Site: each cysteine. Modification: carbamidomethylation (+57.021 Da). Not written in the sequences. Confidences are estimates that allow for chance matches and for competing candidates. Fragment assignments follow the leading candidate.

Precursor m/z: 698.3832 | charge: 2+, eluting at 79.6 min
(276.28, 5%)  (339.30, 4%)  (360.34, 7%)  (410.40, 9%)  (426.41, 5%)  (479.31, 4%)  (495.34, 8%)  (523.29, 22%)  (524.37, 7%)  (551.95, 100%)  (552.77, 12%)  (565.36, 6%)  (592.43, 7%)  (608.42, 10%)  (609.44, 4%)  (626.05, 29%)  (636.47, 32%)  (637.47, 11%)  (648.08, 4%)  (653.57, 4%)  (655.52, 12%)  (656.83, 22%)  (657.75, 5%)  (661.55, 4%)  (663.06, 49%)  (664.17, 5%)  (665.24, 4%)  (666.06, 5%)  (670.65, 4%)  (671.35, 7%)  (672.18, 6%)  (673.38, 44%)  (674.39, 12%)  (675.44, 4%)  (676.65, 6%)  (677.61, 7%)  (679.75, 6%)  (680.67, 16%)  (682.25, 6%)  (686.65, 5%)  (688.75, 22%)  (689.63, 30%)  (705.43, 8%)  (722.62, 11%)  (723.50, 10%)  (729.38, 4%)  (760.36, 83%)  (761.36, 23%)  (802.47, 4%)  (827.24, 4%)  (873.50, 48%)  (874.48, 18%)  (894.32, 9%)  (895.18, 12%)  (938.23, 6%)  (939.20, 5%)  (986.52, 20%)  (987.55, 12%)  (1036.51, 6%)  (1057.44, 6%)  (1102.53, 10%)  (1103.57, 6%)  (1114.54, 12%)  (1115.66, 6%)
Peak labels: 360.34 y_3 +GQR; 673.38 y_6 +PTD; 760.36 y_7 +S; 873.50 y_8 +L; 986.52 y_9 +L; 1114.54 y_11 +GA; 663.06 y_13^2 +PI; 339.30 b_4; 410.40 b_5 +A; 523.29 b_6 +L; 636.47 b_7 +L; 1036.51 b_11; 705.43 b_8-18; 802.47 b_9-18; 495.34 a_6; 608.42 a_7; 689.63 prec-18^2; 524.37 b_6+i; 637.47 b_7+i; 674.39 y_6+i; 761.36 y_7+i; 874.48 y_8+i; 987.55 y_9+i; 1115.66 y_11+i
Putative peptide: APIGALLSPTDGQR
Estimated probability: 0.99
Modified residues: none; Calculated mass: 1394.7518 Da; Error: +0.0 ppm; Observed mass: 1394.752 Da; Order not shown by the fragments: P2-I3, P9-D11, G12-R14

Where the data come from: The sample was obtained from Magallana gigas. Sample conditions: material: gill mitochondria; extract: phosphoprotein-enriched mitochondrial proteins. The peptides come from proteins digested with trypsin. These are CID spectra. MS2 resolution: low (0.5 m/z tolerance).